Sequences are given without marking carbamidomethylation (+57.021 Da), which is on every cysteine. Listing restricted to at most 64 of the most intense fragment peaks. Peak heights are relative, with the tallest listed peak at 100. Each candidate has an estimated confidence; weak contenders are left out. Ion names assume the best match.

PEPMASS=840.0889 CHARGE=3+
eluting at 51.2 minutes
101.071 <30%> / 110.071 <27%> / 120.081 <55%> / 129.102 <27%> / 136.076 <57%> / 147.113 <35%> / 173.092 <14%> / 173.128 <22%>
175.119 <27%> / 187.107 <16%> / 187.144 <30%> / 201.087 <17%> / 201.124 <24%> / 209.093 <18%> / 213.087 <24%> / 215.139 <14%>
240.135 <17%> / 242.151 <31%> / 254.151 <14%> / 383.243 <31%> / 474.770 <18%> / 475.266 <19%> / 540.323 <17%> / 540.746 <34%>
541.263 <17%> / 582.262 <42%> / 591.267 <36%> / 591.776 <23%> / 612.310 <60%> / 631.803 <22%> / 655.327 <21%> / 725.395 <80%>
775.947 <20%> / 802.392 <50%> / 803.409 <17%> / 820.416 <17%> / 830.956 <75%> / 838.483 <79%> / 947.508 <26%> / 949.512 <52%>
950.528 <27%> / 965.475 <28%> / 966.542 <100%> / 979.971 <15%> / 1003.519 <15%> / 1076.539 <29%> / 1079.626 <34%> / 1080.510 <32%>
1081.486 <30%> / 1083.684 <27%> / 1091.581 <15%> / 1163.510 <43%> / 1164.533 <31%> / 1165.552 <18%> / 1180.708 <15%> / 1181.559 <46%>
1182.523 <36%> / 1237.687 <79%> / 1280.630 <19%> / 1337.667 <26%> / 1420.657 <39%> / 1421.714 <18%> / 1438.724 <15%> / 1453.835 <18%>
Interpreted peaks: {"y1 +K": 147.113, "y3 +HV": 383.243, "y5 +ND": 612.310, "y6 +I": 725.395, "y7 +L": 838.483, "y8 +Q": 966.542, "y9 +I": 1079.626, "y9^2": 540.323, "y11 +GT": 1237.687, "b8": 1081.486, "b9 +T": 1182.523, "b9^2": 591.776, "y8-NH3": 949.512, "y8-H2O^2": 474.770, "y8-NH3^2": 475.266, "b9-H2O": 1164.533, "a1": 129.102, "internal TV-CO": 173.128, "internal TI-CO": 187.144, "internal TV": 201.124, "internal TI": 215.139, "internal IQ": 242.151, "Imm-Q": 101.071, "Imm-H": 110.071, "Imm-F": 120.081, "Imm-Y": 136.076}
Matches:
- (carb)-LFHTNFYDTVGTIQLINDHVK (prob. 90%)
Elemental formula: C115H172N30O34 | Monoisotopic mass: 2517.2652 Da | Backbone bonds with an ion: 10 of 20 | Protein's organism: Homo sapiens

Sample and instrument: This sample is of Homo sapiens origin. Proteolytic enzyme: trypsin. MS/MS fragmentation: HCD.